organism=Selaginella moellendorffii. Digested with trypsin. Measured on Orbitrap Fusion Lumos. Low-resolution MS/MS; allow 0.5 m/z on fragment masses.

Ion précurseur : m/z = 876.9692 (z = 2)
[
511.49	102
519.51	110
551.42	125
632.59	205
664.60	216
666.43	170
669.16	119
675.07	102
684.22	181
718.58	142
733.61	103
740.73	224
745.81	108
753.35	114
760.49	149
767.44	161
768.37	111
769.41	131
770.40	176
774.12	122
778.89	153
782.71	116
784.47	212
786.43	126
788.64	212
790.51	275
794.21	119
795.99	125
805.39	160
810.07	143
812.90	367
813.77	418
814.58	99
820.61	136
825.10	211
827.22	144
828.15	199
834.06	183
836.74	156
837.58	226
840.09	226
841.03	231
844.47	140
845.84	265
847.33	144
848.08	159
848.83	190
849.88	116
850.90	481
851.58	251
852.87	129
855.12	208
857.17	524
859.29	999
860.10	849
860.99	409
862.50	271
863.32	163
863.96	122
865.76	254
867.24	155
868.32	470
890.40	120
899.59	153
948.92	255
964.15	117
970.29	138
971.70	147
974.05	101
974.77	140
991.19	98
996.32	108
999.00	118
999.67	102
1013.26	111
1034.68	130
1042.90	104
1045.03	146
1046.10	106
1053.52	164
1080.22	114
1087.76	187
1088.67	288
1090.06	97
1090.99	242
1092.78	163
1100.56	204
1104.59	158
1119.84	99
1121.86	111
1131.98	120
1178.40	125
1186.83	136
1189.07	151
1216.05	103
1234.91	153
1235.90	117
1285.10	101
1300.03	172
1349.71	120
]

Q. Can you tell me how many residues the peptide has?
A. Peptide length = 18 residues.

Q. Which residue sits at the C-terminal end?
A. That is lysine (K).

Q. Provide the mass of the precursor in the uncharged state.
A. 1751.924 Da [(m/z − 1.00728) × 2].

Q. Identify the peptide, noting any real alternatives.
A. GAPDILVNNAGVINSNGK (high, 95%)

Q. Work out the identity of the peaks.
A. 666.43 b7; 812.90 y16²⁺; 859.29 y9; 868.32 precursor-H2O²⁺; 1104.59 b12-NH3

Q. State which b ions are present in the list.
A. b7.